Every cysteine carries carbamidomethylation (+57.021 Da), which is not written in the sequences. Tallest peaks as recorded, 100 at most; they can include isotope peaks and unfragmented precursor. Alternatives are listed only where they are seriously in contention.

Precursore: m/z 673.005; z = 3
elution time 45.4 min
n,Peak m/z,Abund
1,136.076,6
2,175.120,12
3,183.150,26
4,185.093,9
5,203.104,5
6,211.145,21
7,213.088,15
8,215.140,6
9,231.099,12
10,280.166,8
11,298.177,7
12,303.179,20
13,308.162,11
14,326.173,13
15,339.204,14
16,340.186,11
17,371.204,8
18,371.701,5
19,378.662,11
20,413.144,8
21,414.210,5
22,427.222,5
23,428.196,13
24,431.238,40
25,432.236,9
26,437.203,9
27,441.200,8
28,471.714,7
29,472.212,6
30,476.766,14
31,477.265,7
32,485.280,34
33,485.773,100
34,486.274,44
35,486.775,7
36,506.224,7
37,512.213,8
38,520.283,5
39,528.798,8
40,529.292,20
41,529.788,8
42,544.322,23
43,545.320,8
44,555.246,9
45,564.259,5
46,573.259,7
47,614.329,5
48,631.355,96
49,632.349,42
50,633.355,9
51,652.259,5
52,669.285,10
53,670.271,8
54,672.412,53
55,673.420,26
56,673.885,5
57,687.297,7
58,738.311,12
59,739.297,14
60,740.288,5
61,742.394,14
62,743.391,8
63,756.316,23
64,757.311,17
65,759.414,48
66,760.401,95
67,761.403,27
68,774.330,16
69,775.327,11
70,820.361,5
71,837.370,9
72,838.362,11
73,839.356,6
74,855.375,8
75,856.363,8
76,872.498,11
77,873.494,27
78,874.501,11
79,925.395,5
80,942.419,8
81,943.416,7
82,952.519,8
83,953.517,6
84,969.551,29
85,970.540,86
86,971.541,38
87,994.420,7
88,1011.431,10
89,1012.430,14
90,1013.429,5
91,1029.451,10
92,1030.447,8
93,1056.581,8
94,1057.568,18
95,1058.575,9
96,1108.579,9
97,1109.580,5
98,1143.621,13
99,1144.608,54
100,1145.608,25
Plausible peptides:
1. ETIDNNSVSSPLQSLQQR isolated at M+1 (75%)
2. ETIDNNSVSSPLQ(deam)SLQQR (15%)
A deamidated peptide is hard to tell from a heavier isotope of the unmodified one.
Species: Homo sapiens
Fragment ions (first sequence): y1 (175.120) | y2 (303.179) | y3 (431.238) | y4 (544.322) | y5 (631.355) | y6 (759.414) | y7 (872.498) | y8 (969.551) | y8^2 (485.280) | y9 (1056.581) | y9^2 (528.798) | y10 (1143.621) | b2 (231.099) | b5 (573.259) | b6 (687.297) | b7 (774.330) | y3-NH3 (414.210) | y5-NH3 (614.329) | y6-NH3 (742.394) | y6-H2O^2 (371.204) | y6-NH3^2 (371.701) | y8-NH3 (952.519) | y8-NH3^2 (476.766) | y9-NH3^2 (520.283) | b2-H2O (213.088) | b3-H2O (326.173) | b4-H2O (441.200) | b5-H2O (555.246) | b6-H2O (669.285) | b6-NH3 (670.271) | b7-H2O (756.316) | b9-H2O (942.419) | b10-H2O (1029.451) | a2 (203.104) | PL-CO internal (183.150) | SP internal (185.093) | PL internal (211.145) | TI internal (215.140) | SPL-H2O internal (280.166) | SPL internal (298.177) | PLQ internal (339.204) | y8-NH3^2 isotope (477.265) | y6-NH3 isotope (743.391) | b7 isotope (775.327) | b9-H2O isotope (943.416) | y8-NH3 isotope (953.517) | b10-H2O isotope (1030.447)

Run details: Derived from Homo sapiens. Digestion was done with trypsin. Which fragmentation method? HCD.